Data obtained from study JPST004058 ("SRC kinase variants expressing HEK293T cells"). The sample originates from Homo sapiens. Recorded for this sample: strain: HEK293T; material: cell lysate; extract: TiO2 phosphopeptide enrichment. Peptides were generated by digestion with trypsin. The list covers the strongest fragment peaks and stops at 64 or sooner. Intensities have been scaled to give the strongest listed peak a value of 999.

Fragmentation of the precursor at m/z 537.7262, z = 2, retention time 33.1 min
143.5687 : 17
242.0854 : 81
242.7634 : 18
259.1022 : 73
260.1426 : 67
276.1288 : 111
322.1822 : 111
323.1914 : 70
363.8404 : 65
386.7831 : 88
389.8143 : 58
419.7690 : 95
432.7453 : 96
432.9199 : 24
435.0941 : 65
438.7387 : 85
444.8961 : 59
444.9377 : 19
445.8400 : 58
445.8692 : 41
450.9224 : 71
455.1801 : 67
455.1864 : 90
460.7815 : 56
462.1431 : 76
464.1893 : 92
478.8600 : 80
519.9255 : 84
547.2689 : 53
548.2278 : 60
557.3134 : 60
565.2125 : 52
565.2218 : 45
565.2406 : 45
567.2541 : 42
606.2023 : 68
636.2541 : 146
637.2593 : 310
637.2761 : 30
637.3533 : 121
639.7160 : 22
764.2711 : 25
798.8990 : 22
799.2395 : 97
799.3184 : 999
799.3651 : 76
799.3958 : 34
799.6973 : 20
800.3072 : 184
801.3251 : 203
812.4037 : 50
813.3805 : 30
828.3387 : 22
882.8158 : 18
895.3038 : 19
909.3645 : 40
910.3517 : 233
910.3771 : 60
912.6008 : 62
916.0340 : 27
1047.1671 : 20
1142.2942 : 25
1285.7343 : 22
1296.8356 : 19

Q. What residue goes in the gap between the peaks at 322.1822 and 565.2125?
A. Observed 243.0303, residue mass 243.0297, matched to tyrosine (Y) with phosphorylation.

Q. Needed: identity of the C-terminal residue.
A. R, that is, arginine.

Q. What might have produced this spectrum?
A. FQYAY[+79.9663]FR
Probability correct: 99%

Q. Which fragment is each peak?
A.
- 259.1022: b2-NH3+
- 276.1288: b2+
- 322.1822: y2+
- 462.1431: int AY[+79.9663]F
- 464.1893: y6++
- 565.2125: y3+
- 636.2541: y4+
- 799.3184: y5+
- 910.3517: y6-NH3+

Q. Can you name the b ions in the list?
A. b2.